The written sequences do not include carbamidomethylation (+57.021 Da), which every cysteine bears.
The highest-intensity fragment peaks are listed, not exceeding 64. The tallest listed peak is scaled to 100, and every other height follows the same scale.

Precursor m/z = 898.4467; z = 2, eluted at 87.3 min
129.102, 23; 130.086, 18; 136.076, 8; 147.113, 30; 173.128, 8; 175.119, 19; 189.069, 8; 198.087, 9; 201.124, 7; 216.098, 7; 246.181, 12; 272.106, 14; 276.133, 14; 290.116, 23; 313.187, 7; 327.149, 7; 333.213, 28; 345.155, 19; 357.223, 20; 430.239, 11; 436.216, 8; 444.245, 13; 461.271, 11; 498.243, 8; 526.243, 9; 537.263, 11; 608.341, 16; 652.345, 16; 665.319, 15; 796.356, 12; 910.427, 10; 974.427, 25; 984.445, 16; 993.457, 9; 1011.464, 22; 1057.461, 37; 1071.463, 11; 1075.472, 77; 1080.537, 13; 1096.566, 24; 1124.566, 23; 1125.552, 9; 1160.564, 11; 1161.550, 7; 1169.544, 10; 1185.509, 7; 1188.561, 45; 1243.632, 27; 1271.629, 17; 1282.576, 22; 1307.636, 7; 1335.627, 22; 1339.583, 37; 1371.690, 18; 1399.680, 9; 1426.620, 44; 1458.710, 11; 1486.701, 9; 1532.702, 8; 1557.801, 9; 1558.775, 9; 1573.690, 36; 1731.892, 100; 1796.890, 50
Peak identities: 147.113 = y1; 246.181 = y2; 333.213 = y3; 461.271 = y4; 608.341 = y5; 201.124 = b2; 357.223 = b3; 974.427 = b8; 1075.472 = b9; 1188.561 = b10; 1335.627 = b11; 129.102 = y1-H2O; 130.086 = y1-NH3; 444.245 = y4-NH3; 652.345 = b6-CH4SO; 910.427 = b8-CH4SO; 1057.461 = b9-H2O; 1271.629 = b11-CH4SO; 1399.680 = b12-CH4SO; 1532.702 = b13-H2O; 173.128 = a2; 1160.564 = a10; 1307.636 = a11
Peptide call: SLRPM[Oxidation]DEETIFQSVK 99%
Mods: oxidation on M5; Theoretical neutral mass: 1794.8822 Da; Source protein: Pyruvate dehydrogenase E1 component subunit beta (A0A3Q0KBK2); Protein positions: 271-285; Taxon: Schistosoma mansoni; Measured neutral mass: 1794.879 Da; Order not fixed by the main ion series: S1-L2, P4-E8
Likely co-fragmented peptide: MGTMSSFGPSHFSGPNSSTMQTSSSR (3+, m/z 898.38): 175.119 = y1; 189.069 = b2; 290.116 = b3; 436.216 = y4; 537.263 = y5; 665.319 = y6; 796.356 = y7; 984.445 = y9; 1185.509 = y11; 1282.576 = y12; 1339.583 = y13; 1426.620 = y14; 1573.690 = y15

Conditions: Derived from Schistosoma mansoni. Experimental condition: material: male head; time: adult, 45 days after mouse infection; sex: male. The digesting enzyme was trypsin.